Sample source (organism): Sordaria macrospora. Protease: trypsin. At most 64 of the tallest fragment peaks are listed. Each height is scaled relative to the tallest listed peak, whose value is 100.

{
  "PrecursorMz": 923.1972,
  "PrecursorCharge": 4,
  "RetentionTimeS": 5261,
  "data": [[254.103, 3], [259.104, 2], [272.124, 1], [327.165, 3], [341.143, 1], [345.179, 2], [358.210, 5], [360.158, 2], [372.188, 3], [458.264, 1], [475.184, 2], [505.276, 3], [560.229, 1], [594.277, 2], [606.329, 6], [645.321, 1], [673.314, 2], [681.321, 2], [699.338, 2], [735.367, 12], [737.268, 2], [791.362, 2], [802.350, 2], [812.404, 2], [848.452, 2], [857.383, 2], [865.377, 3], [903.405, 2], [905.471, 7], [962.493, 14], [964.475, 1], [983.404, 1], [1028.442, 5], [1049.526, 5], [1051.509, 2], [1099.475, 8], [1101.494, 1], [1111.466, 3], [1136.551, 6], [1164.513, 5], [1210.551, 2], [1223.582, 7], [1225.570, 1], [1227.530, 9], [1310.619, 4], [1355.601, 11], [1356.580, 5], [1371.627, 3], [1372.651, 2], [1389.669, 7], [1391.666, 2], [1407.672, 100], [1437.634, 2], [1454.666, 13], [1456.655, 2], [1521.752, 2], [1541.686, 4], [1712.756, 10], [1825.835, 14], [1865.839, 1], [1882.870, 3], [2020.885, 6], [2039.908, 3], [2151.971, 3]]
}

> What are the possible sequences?
  MLDDFDKYAQQVSGNIGSSLIPSSSSGGIETFNPK: 0.99

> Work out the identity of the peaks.
m/z 358.21: y3
m/z 505.28: y4
m/z 606.33: y5
m/z 735.37: y6
m/z 848.45: y7
m/z 905.47: y8
m/z 962.49: y9
m/z 1049.53: y10
m/z 1136.55: y11
m/z 1223.58: y12
m/z 1310.62: y13
m/z 1407.67: y14
m/z 360.16: b3
m/z 475.18: b4
m/z 737.27: b6
m/z 865.38: b7
m/z 1028.44: b8
m/z 1099.48: b9
m/z 1227.53: b10
m/z 1355.60: b11
m/z 1454.67: b12
m/z 1541.69: b13
m/z 1712.76: b15
m/z 1825.84: b16
m/z 1882.87: b17
m/z 1389.67: y14-H2O
m/z 1437.63: b12-NH3
m/z 1865.84: b17-NH3
m/z 2039.91: b19-NH3
m/z 2151.97: b20-H2O
m/z 1225.57: b23-NH3++
m/z 259.10: internal SGN
m/z 272.12: internal PSS
m/z 345.18: internal IGSS
m/z 372.19: internal QVSG

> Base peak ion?
m/z 1407.672 is labelled y14, which refers to the last 14 residues (PSSSSGGIETFNPK), charge 1+.

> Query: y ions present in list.
y3, y4, y5, y6, y7, y8, y9, y10, y11, y12, y13 and y14.

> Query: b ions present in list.
b3, b4, b6, b7, b8, b9, b10, b11, b12, b13, b15, b16 and b17.